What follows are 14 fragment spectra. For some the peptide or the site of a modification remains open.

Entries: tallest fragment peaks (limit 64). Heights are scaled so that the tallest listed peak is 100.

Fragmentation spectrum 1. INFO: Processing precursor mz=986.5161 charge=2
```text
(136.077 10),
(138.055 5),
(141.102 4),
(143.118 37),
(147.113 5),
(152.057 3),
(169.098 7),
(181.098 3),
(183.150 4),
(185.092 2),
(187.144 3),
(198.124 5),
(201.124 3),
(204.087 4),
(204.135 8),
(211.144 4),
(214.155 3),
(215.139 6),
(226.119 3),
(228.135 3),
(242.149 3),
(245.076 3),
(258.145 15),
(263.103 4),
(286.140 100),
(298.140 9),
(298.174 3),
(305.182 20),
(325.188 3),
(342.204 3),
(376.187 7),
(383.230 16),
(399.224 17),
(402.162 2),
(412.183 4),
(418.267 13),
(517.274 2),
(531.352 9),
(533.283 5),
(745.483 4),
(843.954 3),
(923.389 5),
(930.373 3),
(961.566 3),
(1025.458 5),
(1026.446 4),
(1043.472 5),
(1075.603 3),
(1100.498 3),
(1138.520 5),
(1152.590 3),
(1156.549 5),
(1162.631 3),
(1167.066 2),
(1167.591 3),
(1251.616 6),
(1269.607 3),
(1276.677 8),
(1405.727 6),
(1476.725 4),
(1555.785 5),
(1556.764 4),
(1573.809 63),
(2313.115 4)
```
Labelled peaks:
- 147.113: y1+
- 204.135: y2+
- 305.182: y3+
- 418.267: y4+
- 531.352: y5+
- 745.483: y7+
- 961.566: y9+
- 1075.603: y10+
- 1162.631: y11+
- 1276.677: y12+
- 1405.727: y13+
- 1573.809: y15+
- 843.954: y16++
- 286.140: b2+
- 399.224: b3+
- 143.118: a1+
- 258.145: a2+
- 141.102: PA-CO internal
- 169.098: PA internal
- 183.150: LP-CO internal
- 187.144: TI-CO internal
- 211.144: LP internal
- 215.139: TI internal
- 298.140: PAE internal
- 402.162: AENS internal
- 412.183: PAEN internal
Peptide: (+57.02)-IDLPAENSNSETIIITGK (confidence 0.70)

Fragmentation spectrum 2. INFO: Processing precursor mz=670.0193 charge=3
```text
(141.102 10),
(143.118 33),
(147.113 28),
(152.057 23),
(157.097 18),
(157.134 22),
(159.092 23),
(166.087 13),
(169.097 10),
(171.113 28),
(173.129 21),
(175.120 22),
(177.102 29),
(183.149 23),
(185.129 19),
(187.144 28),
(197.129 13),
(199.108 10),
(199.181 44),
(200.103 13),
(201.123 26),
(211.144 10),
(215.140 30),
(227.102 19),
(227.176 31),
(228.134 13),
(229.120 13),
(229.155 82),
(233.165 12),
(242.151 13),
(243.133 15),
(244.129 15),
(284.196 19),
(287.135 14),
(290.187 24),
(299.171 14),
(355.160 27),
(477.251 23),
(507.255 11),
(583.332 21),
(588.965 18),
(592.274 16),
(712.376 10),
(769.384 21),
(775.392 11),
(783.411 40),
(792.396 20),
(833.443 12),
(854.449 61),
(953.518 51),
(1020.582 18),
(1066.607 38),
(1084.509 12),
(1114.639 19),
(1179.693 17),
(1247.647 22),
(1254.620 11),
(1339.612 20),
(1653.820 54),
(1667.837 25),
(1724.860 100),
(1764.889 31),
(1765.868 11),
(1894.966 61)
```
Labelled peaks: none made
Peptide: no confident match

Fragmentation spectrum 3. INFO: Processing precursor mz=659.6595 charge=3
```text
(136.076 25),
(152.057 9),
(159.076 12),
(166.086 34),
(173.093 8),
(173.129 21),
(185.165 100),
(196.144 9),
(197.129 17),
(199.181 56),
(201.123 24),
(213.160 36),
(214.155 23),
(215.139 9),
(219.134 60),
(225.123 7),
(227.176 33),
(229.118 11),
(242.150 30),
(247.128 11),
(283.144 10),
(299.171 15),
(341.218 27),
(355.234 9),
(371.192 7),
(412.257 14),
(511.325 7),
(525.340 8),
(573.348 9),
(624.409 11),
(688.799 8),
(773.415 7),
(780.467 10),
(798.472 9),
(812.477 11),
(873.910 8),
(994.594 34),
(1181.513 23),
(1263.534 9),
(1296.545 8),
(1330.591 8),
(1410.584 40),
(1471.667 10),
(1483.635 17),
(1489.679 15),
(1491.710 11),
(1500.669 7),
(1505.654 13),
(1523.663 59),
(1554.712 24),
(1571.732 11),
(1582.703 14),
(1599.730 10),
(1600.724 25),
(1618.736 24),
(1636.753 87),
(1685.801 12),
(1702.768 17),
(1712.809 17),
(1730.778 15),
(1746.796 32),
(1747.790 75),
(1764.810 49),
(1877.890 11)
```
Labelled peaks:
- 1636.753: y14+
- 1764.810: y15+
- 1877.890: y16+
- 213.160: b2+
- 341.218: b3+
- 412.257: b4+
- 1618.736: y14-H2O+
- 1746.796: y15-H2O+
- 1747.790: y15-NH3+
- 873.910: y15-H2O++
- 1500.669: b14-NH3+
- 185.165: a2+
Peptide: VIQAGMFDQ(+0.98)KSSSHERR (confidence 0.30)

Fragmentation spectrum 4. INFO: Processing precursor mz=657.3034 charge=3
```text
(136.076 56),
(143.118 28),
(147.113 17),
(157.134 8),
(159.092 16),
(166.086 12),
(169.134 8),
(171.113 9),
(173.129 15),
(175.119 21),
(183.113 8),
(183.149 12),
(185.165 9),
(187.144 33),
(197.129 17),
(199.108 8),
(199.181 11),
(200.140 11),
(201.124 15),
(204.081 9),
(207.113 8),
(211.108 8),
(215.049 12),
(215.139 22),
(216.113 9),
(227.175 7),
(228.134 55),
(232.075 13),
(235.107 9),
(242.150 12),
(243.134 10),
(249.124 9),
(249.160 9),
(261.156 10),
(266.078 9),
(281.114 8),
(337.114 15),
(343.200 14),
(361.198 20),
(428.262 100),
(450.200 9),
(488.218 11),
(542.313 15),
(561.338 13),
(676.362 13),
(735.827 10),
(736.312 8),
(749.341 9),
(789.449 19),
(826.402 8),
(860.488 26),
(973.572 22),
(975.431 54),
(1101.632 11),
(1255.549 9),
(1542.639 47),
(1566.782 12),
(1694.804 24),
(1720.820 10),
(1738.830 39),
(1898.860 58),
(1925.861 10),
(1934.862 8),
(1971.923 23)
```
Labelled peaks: none made
Peptide: no confident match

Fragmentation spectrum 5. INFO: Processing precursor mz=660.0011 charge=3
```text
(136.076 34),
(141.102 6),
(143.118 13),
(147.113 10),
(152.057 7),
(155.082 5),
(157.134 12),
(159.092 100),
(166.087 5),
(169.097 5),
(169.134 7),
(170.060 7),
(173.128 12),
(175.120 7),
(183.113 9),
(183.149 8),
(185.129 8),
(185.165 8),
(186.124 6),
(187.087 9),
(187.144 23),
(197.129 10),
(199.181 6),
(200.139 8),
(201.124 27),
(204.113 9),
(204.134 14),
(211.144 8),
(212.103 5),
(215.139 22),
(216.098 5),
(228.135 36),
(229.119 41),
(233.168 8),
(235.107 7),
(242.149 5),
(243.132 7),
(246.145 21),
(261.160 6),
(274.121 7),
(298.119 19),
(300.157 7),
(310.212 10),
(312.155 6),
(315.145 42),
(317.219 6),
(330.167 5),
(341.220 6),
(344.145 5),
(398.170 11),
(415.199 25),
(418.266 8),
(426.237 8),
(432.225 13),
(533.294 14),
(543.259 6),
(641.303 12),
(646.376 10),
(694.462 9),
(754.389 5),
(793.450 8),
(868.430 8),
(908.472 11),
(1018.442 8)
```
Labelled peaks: none made
Peptide: unidentified

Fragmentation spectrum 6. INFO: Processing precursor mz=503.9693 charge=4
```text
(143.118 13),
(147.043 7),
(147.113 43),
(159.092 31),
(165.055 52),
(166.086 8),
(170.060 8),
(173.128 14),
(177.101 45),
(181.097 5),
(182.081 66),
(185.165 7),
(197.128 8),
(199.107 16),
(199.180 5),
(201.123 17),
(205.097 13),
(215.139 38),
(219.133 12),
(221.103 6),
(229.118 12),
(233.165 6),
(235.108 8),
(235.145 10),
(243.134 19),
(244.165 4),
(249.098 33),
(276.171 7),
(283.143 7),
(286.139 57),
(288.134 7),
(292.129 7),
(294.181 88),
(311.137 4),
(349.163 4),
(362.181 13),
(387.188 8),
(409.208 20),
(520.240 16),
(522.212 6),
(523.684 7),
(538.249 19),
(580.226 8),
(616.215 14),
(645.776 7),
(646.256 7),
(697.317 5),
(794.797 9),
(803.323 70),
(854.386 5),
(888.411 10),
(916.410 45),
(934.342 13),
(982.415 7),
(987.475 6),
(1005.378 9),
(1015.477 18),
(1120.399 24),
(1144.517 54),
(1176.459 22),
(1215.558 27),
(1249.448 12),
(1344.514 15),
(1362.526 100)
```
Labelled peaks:
- 147.113: y1+
- 294.181: y2+
- 409.208: y3+
- 538.249: y4+
- 243.134: b2+
- 1176.459: b9+
- 1362.526: b11+
- 276.171: y2-H2O+
- 520.240: y4-H2O+
- 522.212: b8-H2O++
- 580.226: b9-NH3++
- 1344.514: b11-H2O+
- 215.139: a2+
- 159.092: Imm-W
Peptide: IEWLESHQDADIEDFK + a calcium ion in place of two protons (+37.947 Da) (site open) (confidence 0.40)

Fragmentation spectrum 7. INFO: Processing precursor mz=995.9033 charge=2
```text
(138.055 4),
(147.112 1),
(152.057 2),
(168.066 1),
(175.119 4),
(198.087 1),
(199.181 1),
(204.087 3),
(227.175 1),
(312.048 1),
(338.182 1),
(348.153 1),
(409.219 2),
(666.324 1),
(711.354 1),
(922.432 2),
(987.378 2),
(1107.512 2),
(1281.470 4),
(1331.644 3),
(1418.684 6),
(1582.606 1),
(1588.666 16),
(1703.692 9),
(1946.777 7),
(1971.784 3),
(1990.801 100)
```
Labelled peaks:
- 175.119: y1+
- 409.219: y3+
- 922.432: y8+
- 1107.512: y10+
- 1703.692: y15+
- 1281.470: b12+
- 1582.606: b15+
- 1331.644: y12-H2O+
- 666.324: y12-H2O++
- 987.378: p-NH3++
- 1990.801: p+
Peptide: TADDGC(+57.02)LENAPDTAEFSR with a sodium ion in place of a proton (+21.982 Da) (unlocalised) (confidence 0.40)

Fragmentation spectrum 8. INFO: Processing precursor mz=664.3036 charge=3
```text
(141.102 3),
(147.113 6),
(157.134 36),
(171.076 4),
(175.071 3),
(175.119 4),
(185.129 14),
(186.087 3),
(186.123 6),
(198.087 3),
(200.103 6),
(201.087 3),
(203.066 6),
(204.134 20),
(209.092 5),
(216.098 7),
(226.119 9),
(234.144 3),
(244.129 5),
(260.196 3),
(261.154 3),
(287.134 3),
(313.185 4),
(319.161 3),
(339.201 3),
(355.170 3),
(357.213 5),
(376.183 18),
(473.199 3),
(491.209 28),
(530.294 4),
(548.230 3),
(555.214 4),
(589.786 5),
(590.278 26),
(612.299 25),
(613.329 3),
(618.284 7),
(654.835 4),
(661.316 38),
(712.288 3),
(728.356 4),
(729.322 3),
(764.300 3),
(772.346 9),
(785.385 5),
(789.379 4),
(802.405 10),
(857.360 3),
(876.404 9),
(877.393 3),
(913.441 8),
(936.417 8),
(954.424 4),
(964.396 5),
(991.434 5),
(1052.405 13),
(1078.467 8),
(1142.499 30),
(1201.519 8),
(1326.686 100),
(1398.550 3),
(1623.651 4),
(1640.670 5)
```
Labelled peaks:
- 147.113: y1+
- 204.134: y2+
- 319.161: y3+
- 376.183: y4+
- 491.209: y5+
- 590.278: y6+
- 661.316: y7+
- 789.379: y8+
- 876.404: y9+
- 991.434: y10+
- 1078.467: y11+
- 185.129: b2+
- 313.185: b3+
- 613.329: b5+
- 728.356: b6+
- 785.385: b7+
- 913.441: b8+
- 186.123: y2-H2O+
- 473.199: y5-H2O+
- 772.346: y8-NH3+
- 157.134: a2+
- 175.071: SD-CO internal
- 186.087: GQ internal
- 198.087: QS-H2O internal
- 200.103: QA internal
- 203.066: SD internal
- 216.098: QS internal
- 287.134: SQA internal
Peptide: AIQK(+57.02)DDGQSDSQAVDGDGK (confidence 0.35); alternatively AIQKD(+57.02)DGQSDSQAVDGDGK (confidence 0.35)
Too few site-determining ions to place the modification firmly.

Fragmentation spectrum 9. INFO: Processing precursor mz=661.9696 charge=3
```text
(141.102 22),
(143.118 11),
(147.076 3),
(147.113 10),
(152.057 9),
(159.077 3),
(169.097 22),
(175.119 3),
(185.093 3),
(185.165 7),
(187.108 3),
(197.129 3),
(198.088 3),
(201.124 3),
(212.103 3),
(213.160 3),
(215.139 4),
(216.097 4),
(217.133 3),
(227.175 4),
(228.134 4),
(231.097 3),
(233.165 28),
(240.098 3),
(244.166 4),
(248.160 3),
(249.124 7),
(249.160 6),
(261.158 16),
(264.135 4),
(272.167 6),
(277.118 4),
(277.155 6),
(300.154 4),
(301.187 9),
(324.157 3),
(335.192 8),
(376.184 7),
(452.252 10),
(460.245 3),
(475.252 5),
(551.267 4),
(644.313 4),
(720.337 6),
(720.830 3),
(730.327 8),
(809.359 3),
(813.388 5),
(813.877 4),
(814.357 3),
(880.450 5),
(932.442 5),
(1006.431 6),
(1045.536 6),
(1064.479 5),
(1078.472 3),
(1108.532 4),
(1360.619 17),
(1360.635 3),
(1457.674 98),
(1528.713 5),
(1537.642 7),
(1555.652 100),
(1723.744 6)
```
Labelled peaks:
- 147.113: y1+
- 248.160: y2+
- 335.192: y3+
- 551.267: y5+
- 809.359: y7+
- 1555.652: y13+
- 1723.744: y15+
- 261.158: b2+
- 1006.431: y9-H3PO4+
- 1360.619: y12-H3PO4+
- 1457.674: y13-H3PO4+
- 1537.642: y13-H2O+
- 1528.713: y14-H3PO4+
- 813.388: y15-H3PO4++
- 233.165: a2+
- 141.102: PA-CO internal
- 169.097: PA internal
- 231.097: ET internal
- 324.157: PPE internal
- 452.252: PPEK internal
Peptide: LFPAPPEKS(+79.97)QEETDSTK (confidence 0.95)
Calculated monoisotopic mass: 1982.8874 Da
Error: -0.2 ppm
Intensity explained: 65%
Protein's organism: Mus musculus

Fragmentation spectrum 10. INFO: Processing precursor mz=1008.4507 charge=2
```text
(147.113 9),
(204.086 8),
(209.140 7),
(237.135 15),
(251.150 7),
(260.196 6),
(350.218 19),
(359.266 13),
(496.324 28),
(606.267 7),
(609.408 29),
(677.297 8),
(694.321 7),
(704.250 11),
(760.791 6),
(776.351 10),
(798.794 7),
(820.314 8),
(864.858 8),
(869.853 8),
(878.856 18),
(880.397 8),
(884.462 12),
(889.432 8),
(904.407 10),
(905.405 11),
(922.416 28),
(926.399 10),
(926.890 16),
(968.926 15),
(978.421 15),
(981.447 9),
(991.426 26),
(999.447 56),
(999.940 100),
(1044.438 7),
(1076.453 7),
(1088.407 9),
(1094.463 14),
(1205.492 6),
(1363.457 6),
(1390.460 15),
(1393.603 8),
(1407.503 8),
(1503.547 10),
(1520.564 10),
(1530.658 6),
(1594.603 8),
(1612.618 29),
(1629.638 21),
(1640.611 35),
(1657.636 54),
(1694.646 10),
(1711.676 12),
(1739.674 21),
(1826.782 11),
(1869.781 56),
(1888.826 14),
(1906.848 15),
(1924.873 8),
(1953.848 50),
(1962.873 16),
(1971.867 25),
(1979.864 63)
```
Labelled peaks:
- 147.113: y1+
- 260.196: y2+
- 359.266: y3+
- 496.324: y4+
- 609.408: y5+
- 884.462: y7+
- 1094.463: y9+
- 1393.603: y12+
- 1530.658: y13+
- 880.397: y15++
- 694.321: b6+
- 1407.503: b12+
- 704.250: b12++
- 1520.564: b13+
- 760.791: b13++
- 1657.636: b14+
- 878.856: b15++
- 1869.781: b16+
- 1076.453: y9-H2O+
- 1205.492: y10-H2O+
- 606.267: b5-NH3+
- 677.297: b6-NH3+
- 905.405: b8-NH3+
- 1390.460: b12-NH3+
- 1503.547: b13-NH3+
- 1640.611: b14-NH3+
- 820.314: b14-H2O++
- 1739.674: b15-NH3+
- 869.853: b15-H2O++
- 926.399: b16-H2O++
- 926.890: b16-NH3++
- 1629.638: a14+
- 999.447: p-H2O++
- 999.940: p-NH3++
- 209.140: HV-CO internal
- 237.135: HV internal
- 251.150: IH internal
- 350.218: IHV internal
Peptide: QQTQHAVEGDC(+57.02)DIHVLK with a calcium ion in place of two protons (+37.947 Da) (unlocalised) (confidence 0.90)
Protein's organism: Bos taurus

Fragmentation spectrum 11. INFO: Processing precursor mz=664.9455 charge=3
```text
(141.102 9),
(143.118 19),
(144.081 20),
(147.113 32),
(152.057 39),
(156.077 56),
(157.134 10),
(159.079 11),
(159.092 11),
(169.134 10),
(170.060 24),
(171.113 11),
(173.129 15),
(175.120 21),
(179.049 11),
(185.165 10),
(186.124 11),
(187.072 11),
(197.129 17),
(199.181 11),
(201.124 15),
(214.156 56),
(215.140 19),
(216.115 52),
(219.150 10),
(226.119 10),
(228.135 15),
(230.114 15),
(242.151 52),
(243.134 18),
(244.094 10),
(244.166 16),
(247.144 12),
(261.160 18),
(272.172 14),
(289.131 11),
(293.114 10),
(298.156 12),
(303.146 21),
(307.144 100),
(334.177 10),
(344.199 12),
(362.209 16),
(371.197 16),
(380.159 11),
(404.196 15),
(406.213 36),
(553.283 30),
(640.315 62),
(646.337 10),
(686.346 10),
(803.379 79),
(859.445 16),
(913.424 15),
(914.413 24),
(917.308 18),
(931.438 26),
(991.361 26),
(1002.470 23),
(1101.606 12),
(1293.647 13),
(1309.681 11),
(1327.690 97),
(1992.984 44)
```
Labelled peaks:
- 147.113: y1+
- 307.144: y2+
- 406.213: y3+
- 553.283: y4+
- 640.315: y5+
- 803.379: y6+
- 931.438: y7+
- 1002.470: y8+
- 991.361: b7+
- 913.424: y7-H2O+
- 914.413: y7-NH3+
- 298.156: b2-NH3+
- 334.177: SFV internal
- 159.092: Imm-W
Peptide: WKDDNC(+57.02)D(+57.02)AQYSFVC(+57.02)K (confidence 0.25); alternatively WKDD(+57.02)NC(+57.02)DAQYSFVC(+57.02)K (confidence 0.20); alternatively WKD(+57.02)DNC(+57.02)DAQYSFVC(+57.02)K (confidence 0.20)
Too few site-determining ions to place the modification firmly.

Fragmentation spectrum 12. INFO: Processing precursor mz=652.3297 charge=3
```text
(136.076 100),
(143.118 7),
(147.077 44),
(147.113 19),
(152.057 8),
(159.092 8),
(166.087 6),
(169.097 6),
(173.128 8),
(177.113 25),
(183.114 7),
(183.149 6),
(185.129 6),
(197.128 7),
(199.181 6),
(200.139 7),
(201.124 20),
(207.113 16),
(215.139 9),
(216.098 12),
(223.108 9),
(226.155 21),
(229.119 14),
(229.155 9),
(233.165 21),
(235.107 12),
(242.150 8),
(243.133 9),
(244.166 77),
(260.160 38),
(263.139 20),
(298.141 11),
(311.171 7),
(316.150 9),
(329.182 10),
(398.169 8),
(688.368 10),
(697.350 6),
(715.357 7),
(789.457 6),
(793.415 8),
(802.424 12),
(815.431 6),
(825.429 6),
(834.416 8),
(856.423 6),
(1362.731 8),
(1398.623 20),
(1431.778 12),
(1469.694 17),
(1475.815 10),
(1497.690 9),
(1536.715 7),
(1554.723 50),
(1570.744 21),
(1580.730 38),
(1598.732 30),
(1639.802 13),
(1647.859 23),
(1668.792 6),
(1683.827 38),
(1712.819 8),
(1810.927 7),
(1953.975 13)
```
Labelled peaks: none made
Peptide: unassigned

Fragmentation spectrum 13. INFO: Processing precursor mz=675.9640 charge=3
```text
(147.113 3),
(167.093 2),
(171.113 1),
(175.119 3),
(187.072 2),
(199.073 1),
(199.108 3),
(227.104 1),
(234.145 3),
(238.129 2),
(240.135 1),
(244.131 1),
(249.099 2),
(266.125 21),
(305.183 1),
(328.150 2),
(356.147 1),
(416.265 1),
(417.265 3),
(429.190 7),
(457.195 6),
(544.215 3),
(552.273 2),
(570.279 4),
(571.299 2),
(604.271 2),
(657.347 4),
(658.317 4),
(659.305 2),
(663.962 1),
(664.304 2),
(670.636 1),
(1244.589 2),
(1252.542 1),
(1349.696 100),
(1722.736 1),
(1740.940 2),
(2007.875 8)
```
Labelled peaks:
- 147.113: y1+
- 234.145: y2+
- 305.183: y3+
- 187.072: b2+
- 658.317: y6-NH3+
- 1722.736: y15-H2O+
Peptide: EGVDDQESLRPSNQQASK with a calcium ion in place of two protons (+37.947 Da); the site is not settled (confidence 0.40)

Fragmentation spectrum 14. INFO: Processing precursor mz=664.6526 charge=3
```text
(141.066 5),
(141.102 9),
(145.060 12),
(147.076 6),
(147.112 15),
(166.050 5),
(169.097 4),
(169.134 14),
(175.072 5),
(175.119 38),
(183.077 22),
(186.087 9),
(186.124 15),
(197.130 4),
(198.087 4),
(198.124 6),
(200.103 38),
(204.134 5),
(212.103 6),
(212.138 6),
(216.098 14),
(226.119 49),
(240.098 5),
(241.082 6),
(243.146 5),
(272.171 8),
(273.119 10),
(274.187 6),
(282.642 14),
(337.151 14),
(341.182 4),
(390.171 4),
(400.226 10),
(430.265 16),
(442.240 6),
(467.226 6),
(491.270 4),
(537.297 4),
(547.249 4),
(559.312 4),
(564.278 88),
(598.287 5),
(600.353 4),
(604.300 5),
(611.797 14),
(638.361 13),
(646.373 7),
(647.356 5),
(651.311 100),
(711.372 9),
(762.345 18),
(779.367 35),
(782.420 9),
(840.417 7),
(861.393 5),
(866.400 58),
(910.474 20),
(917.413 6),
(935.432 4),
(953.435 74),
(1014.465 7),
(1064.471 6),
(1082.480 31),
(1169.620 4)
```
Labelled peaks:
- 175.119: y1+
- 467.226: y3+
- 564.278: y4+
- 282.642: y4++
- 651.311: y5+
- 779.367: y6+
- 866.400: y7+
- 953.435: y8+
- 1082.480: y9+
- 200.103: b2+
- 442.240: b4+
- 638.361: b6+
- 782.420: b8+
- 910.474: b9+
- 547.249: y4-NH3+
- 762.345: y6-NH3+
- 935.432: y8-H2O+
- 1064.471: y9-H2O+
- 183.077: b2-NH3+
- 240.098: b3-NH3+
- 598.287: b12-H2O++
- 145.060: SG internal
- 147.076: SS-CO internal
- 169.134: PV-CO internal
- 175.072: SS internal
- 186.087: QG internal
- 197.130: PV internal
- 198.087: SQ-H2O internal
- 216.098: SQ internal
- 243.146: GK(+57.02) internal
- 273.119: SGQ internal
- 341.182: PVSG internal
Peptide: AQGK(+57.02)PVSGQESSQSPYER (confidence 0.65); alternatively (+57.02)-AQGKPVSGQESSQSPYER (confidence 0.10)
Too few site-determining ions to place the modification firmly.

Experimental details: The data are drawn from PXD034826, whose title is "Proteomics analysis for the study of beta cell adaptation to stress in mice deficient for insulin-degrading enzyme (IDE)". In terms of species, the sample is from Mus musculus. Islets (~100 per mouse) lysed in RIPA, ethanol-precipitated, reduced/alkylated (TCEP/CAA), trypsin digested; nanoLC on 50 cm C18 column, 180 min gradient, Q Exactive Plus, top-10 data-dependent HCD, triplicate injections. Digestion enzyme: trypsin. Fragment peaks have been charge-reduced to 1+ wherever their charge could be determined.